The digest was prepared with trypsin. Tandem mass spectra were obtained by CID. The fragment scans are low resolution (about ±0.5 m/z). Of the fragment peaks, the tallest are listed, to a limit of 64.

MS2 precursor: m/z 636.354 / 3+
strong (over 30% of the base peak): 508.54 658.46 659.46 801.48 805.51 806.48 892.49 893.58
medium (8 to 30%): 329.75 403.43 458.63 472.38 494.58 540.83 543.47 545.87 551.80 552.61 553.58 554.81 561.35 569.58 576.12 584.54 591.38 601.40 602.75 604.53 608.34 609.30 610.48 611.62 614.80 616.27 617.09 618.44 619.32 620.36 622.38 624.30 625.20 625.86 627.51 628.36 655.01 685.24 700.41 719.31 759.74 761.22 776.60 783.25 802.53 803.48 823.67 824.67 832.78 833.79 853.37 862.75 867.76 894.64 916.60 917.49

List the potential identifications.
  IKQFDAVNVSFPGFLPK, probability 99%

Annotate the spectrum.
508.54	b_9^2
551.80	b_10^2
553.58	y_10^2
561.35	y_5
658.46	y_6
659.46	y_6 M+1
805.51	y_7
892.49	y_8
916.60	b_8
917.49	b_8 M+1

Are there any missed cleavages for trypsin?
1 left uncut: after K2.

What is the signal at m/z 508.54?
The peak at m/z 508.54 is b_9^2: the first 9 residues (IKQFDAVNV), charge 2+.